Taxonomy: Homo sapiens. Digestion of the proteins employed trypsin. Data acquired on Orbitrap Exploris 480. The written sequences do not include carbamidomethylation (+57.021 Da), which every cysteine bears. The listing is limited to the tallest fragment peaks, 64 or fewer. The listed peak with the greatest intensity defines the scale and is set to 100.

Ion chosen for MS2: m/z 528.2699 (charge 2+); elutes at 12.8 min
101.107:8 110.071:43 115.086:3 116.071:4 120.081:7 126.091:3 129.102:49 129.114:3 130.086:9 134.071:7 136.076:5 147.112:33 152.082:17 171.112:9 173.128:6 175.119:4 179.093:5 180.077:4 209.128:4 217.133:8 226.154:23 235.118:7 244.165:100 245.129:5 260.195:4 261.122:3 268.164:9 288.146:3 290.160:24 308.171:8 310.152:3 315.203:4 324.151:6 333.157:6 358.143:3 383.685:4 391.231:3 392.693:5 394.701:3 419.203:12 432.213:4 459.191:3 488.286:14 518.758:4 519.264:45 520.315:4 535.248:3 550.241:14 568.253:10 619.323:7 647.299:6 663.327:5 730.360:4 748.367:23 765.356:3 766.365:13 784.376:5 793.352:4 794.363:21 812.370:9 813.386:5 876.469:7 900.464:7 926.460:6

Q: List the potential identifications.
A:
1. (ac)-HKEMPFPK (0.90)

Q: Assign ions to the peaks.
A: 101.11 is imm. K; 110.07 is imm. H; 120.08 is imm. F; 129.10 is y1-H2O; 130.09 is y1-NH3; 147.11 is y1; 152.08 is a1; 180.08 is b1; 217.13 is PF-CO internal; 226.15 is y2-H2O; 244.17 is y2; 245.13 is PF internal; 290.16 is b2-H2O; 308.17 is b2; 324.15 is b5-H2O^2; 333.16 is b5^2; 358.14 is EMP internal; 391.23 is y3; 419.20 is b3-H2O; 488.29 is y4; 519.26 is precursor-H2O^2; 550.24 is b4-H2O; 568.25 is b4; 619.32 is y5; 647.30 is b5-H2O; 730.36 is y6-H2O; 748.37 is y6; 784.38 is a6; 794.36 is b6-H2O; 812.37 is b6; 876.47 is y7

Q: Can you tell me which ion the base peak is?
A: The signal at m/z 244.165 corresponds to y2, namely the last 2 residues (PK), charge 1+.

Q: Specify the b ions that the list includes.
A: b1, b2, b4, b5 and b6.

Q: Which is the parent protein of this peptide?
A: Beta-casein (CSN2, P02666, Bos taurus), residues 121 to 128.